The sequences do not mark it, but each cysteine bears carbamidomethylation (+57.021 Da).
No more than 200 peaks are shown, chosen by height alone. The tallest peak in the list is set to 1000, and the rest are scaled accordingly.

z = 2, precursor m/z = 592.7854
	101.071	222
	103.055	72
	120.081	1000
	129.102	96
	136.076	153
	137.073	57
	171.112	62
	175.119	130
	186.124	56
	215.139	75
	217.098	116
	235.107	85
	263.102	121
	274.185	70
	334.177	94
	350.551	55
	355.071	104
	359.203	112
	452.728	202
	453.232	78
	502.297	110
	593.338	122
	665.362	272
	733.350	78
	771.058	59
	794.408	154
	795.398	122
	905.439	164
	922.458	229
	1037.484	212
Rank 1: FDQEYEVVR
Match confidence: 99%
Formula: C53H77N13O18
Mass error: +4.5 ppm
Matched intensity: 71%
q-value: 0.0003
From protein: peptidylprolyl isomerase (LOC112288710, A0A7I4A568)
Observed mass: 1183.556 Da
Stretches of unproven order: E6-V7
Marked peaks: {"175.119": "y1", "274.185": "y2", "502.297": "y4", "665.362": "y5", "794.408": "y6", "922.458": "y7", "1037.484": "y8", "263.102": "b2", "905.439": "y7-17", "452.728": "y7-18^2", "235.107": "a2", "101.071": "Q immonium", "120.081": "F immonium", "136.076": "Y immonium", "453.232": "y7-18^2 13C"}

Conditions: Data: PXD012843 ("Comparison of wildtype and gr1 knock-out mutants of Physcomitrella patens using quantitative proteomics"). The specimen is from Physcomitrium patens. 15N metabolic labelling of protonema, mill homogenisation, SDS extraction, FASP tryptic digestion; nanoLC C18 50 cm gradient on Q Exactive Plus, positive mode, top-12 HCD data-dependent acquisition. Conditions of this sample: material: protonema; treatment: high light; time: 1 h; mixed genotypes: wild type background (plastid roGFP2 sensor line) and gr1 knockout. Proteins were proteolysed with trypsin. These are HCD spectra.